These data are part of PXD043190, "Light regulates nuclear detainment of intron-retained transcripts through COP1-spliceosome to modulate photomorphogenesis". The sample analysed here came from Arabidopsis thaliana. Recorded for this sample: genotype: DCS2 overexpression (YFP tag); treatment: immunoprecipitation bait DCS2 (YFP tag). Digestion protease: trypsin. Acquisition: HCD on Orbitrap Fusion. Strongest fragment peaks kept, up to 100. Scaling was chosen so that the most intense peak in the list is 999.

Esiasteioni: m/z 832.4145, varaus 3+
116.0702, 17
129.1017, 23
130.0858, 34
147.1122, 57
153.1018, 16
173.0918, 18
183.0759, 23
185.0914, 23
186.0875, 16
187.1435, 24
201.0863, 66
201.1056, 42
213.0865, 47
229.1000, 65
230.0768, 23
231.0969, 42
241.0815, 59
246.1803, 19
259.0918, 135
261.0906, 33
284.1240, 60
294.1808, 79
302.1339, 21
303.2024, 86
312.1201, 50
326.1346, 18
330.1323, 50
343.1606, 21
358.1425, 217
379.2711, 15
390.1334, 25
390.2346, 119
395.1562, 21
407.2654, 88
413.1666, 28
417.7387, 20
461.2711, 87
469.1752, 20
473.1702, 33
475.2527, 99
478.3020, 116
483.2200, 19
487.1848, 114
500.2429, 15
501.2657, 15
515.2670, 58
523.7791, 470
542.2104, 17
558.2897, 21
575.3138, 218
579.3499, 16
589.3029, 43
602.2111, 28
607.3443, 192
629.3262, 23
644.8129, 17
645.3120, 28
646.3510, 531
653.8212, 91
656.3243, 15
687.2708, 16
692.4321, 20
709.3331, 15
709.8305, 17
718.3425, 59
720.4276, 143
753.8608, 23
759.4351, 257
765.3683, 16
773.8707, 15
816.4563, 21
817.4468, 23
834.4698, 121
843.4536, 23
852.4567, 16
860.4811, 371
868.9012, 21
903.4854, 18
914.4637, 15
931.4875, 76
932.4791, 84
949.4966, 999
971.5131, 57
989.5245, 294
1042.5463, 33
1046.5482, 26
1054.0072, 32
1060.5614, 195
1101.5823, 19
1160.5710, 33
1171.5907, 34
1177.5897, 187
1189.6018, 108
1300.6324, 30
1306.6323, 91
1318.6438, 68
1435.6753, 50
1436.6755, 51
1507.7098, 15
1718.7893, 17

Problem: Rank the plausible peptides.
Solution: PPVLAELNDPMEEAETIANASGVK, probability 99%

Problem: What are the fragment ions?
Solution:
* 949.50 = b9
* 646.35 = y7
* 860.48 = y9
* 989.52 = y10
* 759.44 = y8
* 575.31 = y6
* 358.14 = int(PME)
* 1060.56 = y11
* 607.34 = b6
* 1177.59 = b11
* 720.43 = b7
* 259.09 = int(EE)
* 834.47 = b8
* 390.23 = y4
* 478.30 = b5
* 487.18 = int(PMEE)
* 1189.60 = y12
* 1306.63 = b12
* 407.27 = b4
* 461.27 = y5
* 303.20 = y3
* 932.48 = b9-NH3
* 294.18 = b3
* 931.49 = b9-H2O
* 1318.64 = y13
* 201.09 = int(AE)
* 229.10 = int(PM)
* 284.12 = int(AET-H2O)
* 241.08 = int(EE-H2O)
* 147.11 = y1
* 971.51 = y10-H2O
* 1436.68 = b13+i
* 1435.68 = b13
* 213.09 = int(DP)
* 201.11 = int(PM-CO)
* 231.10 = int(ET)
* 130.09 = y1-NH3
* 1171.59 = y12-H2O
* 261.09 = int(ME)
* 1160.57 = b11-NH3
* 473.17 = int(DPME)
* 1042.55 = y11-H2O
* 1300.63 = y13-H2O
* 1046.55 = b10
* 390.13 = int(MEE)
* 629.33 = y7-NH3
* 129.10 = y1-H2O
* 843.45 = y9-NH3
* 230.08 = int(ND)
* 183.08 = int(AE-H2O)
* 185.09 = int(DP-CO)
* 817.45 = b8-NH3
* 343.16 = int(LND)
* 302.13 = int(AET)
* 816.46 = b8-H2O
* 558.29 = y6-NH3
* 692.43 = a7
* 246.18 = y2
* 173.09 = int(AE-CO)
* 1718.79 = b16-H2O
* 186.09 = int(AN)
* 579.35 = a6
* 773.87 = y15²⁺
* 379.27 = a4

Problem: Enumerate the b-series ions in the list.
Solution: b3, b4, b5, b6, b7, b8, b9, b10, b11, b12 and b13.

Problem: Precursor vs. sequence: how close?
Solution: The theoretical value, m/z 832.4160, yields a relative error of -1.8 ppm.